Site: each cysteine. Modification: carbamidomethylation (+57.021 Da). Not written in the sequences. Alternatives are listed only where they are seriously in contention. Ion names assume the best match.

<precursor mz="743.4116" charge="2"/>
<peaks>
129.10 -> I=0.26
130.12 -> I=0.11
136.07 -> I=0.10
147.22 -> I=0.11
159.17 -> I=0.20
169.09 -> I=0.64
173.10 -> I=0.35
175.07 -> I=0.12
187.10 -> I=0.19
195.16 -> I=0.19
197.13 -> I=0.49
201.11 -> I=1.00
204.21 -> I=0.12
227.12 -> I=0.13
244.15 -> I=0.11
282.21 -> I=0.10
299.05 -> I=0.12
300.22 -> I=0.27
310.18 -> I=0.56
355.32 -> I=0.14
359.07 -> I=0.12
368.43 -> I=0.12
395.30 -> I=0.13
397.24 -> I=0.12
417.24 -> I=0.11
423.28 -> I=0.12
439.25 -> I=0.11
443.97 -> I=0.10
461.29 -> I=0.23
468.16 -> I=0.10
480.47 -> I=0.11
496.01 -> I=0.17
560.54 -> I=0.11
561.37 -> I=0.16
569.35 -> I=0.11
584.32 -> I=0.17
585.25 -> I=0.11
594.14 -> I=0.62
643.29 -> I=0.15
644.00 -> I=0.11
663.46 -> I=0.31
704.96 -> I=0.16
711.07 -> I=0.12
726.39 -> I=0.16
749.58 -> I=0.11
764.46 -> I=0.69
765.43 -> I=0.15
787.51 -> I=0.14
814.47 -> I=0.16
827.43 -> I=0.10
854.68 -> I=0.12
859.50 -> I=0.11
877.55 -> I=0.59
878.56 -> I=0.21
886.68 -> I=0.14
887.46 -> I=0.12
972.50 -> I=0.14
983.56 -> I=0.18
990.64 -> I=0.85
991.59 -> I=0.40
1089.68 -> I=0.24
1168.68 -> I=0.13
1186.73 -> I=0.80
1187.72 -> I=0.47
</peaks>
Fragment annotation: b(2) 201.11; y(9) 990.64; y(11) 1186.73; y(7) 764.46; y(11)++ 594.14; y(8) 877.55; y(11) M+1 1187.72; y(9) M+1 991.59; a(2) 173.10; y(6) 663.46; b(3) 300.22; y(1)-H2O 129.10; y(10) 1089.68; y(4) 461.29; y(8) M+1 878.56; y(9)++ 496.01; y(7) M+1 765.43; y(11)-H2O 1168.68; y(2) 204.21; b(4) 397.24; y(1) 147.22; y(8)-H2O 859.50; y(8)++ 439.25; b(3)-H2O 282.21
Best candidate: AEVPVLLTSDKEGK
Confidence in the match: 99%
Mods: none; Calculated monoisotopic mass: 1484.8086 Da; Protein's organism: Mus musculus; Observed mass: 1484.809 Da; Residues whose order the peaks leave open: A1-E2, S9-D10, K11-E12

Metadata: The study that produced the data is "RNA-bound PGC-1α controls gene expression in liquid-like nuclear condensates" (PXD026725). In terms of species, the sample is from Mus musculus. The study asks how the C-terminal domain of the transcriptional coactivator PGC-1α binds RNA and assembles protein complexes in muscle cells. Recombinant His-tagged PGC-1α CTD was used to pull down interacting proteins from C2C12 myotube nuclear extracts, with or without RNase treatment, against no-bait controls; TMT proteomics was also performed. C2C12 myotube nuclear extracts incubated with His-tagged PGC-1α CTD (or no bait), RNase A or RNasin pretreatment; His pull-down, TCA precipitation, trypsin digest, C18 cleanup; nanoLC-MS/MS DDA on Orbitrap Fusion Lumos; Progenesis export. Cleaved with trypsin. Fragments were measured at unit resolution, so match them within 0.5 m/z.